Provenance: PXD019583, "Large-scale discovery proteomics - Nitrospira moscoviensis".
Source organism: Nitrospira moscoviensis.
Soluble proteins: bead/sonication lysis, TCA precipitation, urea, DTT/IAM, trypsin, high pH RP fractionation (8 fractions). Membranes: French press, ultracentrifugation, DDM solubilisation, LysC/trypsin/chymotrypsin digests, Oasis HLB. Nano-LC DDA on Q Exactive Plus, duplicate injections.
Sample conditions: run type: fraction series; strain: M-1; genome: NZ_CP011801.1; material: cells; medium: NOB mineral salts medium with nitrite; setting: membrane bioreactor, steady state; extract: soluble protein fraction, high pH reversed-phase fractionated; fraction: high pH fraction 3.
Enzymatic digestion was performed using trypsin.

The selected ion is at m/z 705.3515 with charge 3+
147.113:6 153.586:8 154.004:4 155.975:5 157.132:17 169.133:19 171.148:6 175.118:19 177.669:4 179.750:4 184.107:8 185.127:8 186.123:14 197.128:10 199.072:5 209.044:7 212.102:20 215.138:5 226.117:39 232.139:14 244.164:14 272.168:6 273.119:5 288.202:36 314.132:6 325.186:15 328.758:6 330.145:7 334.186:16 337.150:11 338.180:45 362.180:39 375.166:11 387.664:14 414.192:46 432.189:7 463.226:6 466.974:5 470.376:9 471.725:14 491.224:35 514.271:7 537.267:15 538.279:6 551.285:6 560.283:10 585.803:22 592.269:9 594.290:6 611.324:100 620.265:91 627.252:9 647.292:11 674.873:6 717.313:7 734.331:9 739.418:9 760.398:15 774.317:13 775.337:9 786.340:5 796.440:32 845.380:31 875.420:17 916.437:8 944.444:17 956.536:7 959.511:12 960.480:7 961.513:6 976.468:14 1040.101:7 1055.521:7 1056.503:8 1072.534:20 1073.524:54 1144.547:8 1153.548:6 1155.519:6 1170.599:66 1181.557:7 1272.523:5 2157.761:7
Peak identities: y1 +R at 175.118 | y2 +P at 272.168 | y5 +GQG at 514.271 | y6 +P at 611.324 | y7 +K at 739.418 | y8 +G at 796.440 | y9 +Y at 959.511 | y11 +PN at 1170.599 | y11(2+) at 585.803 | b3 +(-17.03)-QLH at 362.180 | b4 +E at 491.224 | b5 +E at 620.265 | b6 +P at 717.313 | b7 +Q at 845.380 | b8 +V at 944.444 | a2 at 197.128 | a3 at 334.186 | a4 at 463.226 | a5 at 592.269 | internal PN-CO at 184.107 | internal GK at 186.123 | internal PN at 212.102 | internal PQ at 226.117 | internal PQV at 325.186 | internal PNY at 375.166 | internal PNYG at 432.189 | internal PNYGK at 560.283
Leading candidate: (-17.03)-QLHEEPQVPNYGKPGQGPR
Certainty: firm, 99%
Mods: cyclisation to pyroglutamate on the N-terminus | Bonds covered: 13 of 18 | From protein: Methionine aminopeptidase (map, A0A0K2G9K7) | Neutral mass: 2113.033 Da | Order taken from the database: Q1-H3, P9-N10, G15-G17